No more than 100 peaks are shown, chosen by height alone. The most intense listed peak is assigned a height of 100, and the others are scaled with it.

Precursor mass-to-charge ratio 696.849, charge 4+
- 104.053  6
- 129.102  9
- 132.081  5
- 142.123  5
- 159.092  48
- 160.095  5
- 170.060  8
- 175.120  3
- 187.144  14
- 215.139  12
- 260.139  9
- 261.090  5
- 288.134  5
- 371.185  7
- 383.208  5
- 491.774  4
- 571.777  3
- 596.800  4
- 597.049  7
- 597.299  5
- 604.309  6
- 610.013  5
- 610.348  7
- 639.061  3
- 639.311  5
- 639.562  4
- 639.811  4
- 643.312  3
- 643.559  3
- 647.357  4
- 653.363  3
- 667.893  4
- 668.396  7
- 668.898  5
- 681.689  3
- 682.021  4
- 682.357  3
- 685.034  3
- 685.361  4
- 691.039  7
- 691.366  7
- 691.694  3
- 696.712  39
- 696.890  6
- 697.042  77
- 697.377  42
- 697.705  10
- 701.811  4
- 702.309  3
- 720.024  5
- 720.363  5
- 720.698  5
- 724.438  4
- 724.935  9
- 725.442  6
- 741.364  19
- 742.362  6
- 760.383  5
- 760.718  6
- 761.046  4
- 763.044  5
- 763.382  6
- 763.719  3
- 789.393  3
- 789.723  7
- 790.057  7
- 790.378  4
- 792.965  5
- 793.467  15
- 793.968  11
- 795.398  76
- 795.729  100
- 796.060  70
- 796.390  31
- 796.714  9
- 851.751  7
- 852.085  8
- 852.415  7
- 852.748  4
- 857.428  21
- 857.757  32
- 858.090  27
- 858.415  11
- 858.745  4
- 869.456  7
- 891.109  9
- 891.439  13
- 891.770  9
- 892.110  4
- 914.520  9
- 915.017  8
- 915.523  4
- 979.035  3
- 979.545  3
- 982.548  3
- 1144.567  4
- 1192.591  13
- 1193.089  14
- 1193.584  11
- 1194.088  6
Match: ITWPEDISRAEMLMELKHLRNDS
Match probability: 99%
Chemical formula: C120H194N34O38S2
Backbone bonds with an ion: 10 of 22
Protein match: 2-C-methyl-D-erythritol 4-phosphate cytidylyltransferase (Amuc_0068, B2ULC4)
Species: Akkermansia muciniphila
Order not shown by the fragments: I7-E15, L19-S23
Peak assignments: Imm-M (104.05), Imm-W (159.09), Imm-W 13C (160.10), a2 (187.14), b2 (215.14), int TW-CO (260.14), int EM (261.09), int TW (288.13), y6 2+ (371.19), b3-H2O (383.21), y8 2+ (491.77), y20 4+ (596.80), y20 4+ 13C (597.05), y20 4+ 13C2 (597.30), y5 (604.31), y17 3+ (681.69), y17 3+ 13C (682.02), y17 3+ 13C2 (682.36), y18 3+ (720.02), y18 3+ 13C (720.36), y18 3+ 13C2 (720.70), y6 (741.36), y6 13C (742.36), y19 3+ (763.04), y19 3+ 13C (763.38), y19 3+ 13C2 (763.72), y20 3+ (795.40), y20 3+ 13C (795.73), y20 3+ 13C2 (796.06), y20 3+ 13C3 (796.39), y21 3+ (857.43), y21 3+ 13C (857.76), y21 3+ 13C2 (858.09), y7 (869.46), y22 3+ (891.11), y22 3+ 13C (891.44), y22 3+ 13C2 (891.77), y22 3+ 13C3 (892.11), y8 (982.55), y20 2+ (1192.59), y20 2+ 13C (1193.09), y20 2+ 13C2 (1193.58), y20 2+ 13C3 (1194.09)

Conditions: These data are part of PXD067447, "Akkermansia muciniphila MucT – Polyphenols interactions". The material is from Akkermansia muciniphila ATCC BAA-835. Experimental condition: strain: MucT (ATCC BAA-835); material: cells; medium: basal medium; treatment: vehicle control; time: 12 h. Protease for the digest: trypsin. How were the spectra acquired? On Orbitrap Exploris 480, using HCD.